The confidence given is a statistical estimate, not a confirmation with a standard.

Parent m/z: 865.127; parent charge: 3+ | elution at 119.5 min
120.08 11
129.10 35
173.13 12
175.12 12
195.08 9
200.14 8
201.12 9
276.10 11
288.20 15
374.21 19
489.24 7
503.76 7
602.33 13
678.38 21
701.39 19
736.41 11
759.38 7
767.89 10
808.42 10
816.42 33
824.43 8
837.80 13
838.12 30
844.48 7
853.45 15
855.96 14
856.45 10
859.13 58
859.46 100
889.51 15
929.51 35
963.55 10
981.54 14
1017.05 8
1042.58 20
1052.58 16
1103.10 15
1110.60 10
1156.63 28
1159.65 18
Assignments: y1 +R at 175.12, y3 +QA at 374.21, y4 +D at 489.24, y5 +I at 602.33, y6 +V at 701.39, y7 +D at 816.42, y8 +L at 929.51, y9 +L at 1042.58, y10 +N at 1156.63, y12++ +AK at 678.38, y18++ at 981.54, y19++ +A at 1017.05, y20++ +A at 1052.58, y21++ +T at 1103.10, y22++ +L at 1159.65, b2 +QM[Oxidation] at 276.10, b21++ at 1110.60, b10-H2O++ at 503.76, b15-NH3++ at 767.89, b16-NH3++ at 824.43, parent-H2O+++ at 859.13, parent-NH3+++ at 859.46, internal-AK at 200.14
Proposed sequence: QM[Oxidation]LTAAHALAVDAKNLLDVIDQAR - very high, 99%
Molecular formula: C111H189N33O36S | Calculated monoisotopic mass: 2592.3694 Da | Matched intensity: 68% | Cleavages seen: 15 of 23 | Source protein: Focal adhesion kinase 1 (PTK2, Q05397) | Residues: 1019-1042 | Observed mass: 2592.359 Da

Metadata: Sample origin: Homo sapiens. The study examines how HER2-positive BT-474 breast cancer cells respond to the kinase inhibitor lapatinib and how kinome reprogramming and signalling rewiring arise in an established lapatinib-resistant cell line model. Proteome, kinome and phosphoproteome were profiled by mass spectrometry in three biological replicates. Conditions of this sample: material: cultured breast cancer cells. Proteins were subjected to digestion with trypsin. Note that fragmentation was by HCD.